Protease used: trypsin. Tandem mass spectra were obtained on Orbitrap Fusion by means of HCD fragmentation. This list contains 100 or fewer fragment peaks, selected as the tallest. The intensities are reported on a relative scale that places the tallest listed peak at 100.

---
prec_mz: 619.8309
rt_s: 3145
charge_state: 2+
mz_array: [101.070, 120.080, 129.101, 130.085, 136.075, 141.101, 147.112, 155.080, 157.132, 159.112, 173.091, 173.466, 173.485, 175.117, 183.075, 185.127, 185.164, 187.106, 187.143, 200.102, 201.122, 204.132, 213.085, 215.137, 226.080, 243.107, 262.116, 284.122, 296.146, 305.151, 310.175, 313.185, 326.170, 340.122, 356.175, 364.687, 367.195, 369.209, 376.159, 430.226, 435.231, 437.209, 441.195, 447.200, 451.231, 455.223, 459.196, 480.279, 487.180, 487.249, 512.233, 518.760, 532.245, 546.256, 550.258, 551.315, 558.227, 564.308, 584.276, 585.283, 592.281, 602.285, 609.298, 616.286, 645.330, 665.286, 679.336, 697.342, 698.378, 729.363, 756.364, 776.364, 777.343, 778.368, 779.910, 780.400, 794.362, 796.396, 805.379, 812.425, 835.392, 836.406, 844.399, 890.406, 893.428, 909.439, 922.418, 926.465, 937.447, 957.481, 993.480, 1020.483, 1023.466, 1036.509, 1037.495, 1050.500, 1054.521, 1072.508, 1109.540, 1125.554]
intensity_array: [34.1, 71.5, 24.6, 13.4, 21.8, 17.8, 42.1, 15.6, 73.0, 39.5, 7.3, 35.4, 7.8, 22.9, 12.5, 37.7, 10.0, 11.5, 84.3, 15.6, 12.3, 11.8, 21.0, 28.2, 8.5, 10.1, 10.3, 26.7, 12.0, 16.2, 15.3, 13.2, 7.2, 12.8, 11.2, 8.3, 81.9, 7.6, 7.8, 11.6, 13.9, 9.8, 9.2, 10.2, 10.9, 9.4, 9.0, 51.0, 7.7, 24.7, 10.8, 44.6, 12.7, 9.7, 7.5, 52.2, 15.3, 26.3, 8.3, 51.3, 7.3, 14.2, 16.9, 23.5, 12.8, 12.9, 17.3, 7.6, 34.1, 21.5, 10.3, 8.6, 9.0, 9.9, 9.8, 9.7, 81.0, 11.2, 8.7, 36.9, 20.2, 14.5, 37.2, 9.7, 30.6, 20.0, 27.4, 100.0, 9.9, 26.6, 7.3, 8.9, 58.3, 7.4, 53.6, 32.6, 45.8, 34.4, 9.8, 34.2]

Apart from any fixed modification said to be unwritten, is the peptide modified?
No reportable modification.

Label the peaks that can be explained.
147.112 y_1 +K; 310.175 y_2 +Y; 367.195 y_3 +G; 480.279 y_4 +L; 551.315 y_5 +A; 698.378 y_6 +F; 812.425 y_7 +N; 926.465 y_8 +N; 1054.521 y_9 +Q; 1125.554 y_10 +A; 185.127 b_2 +LA; 313.185 b_3 +Q; 129.101 y_1-18; 130.085 y_1-17; 909.439 y_8-17; 455.223 y_8-17^2; 1037.495 y_9-17; 157.132 a_2; 376.159 int NNF; 101.070 imm(Q); 120.080 imm(F); 136.075 imm(Y)

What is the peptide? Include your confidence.
LAQNNFALGYK
Certainty: 99%
Probable co-eluting peptide: APDLDIEGPEGK/2 at m/z 620.81, with 204.132 y_2; 284.122 b_3; 430.226 y_4; 487.249 y_5; 512.233 b_5; 616.286 y_6; 844.399 y_8; 957.481 y_9; 1072.508 y_10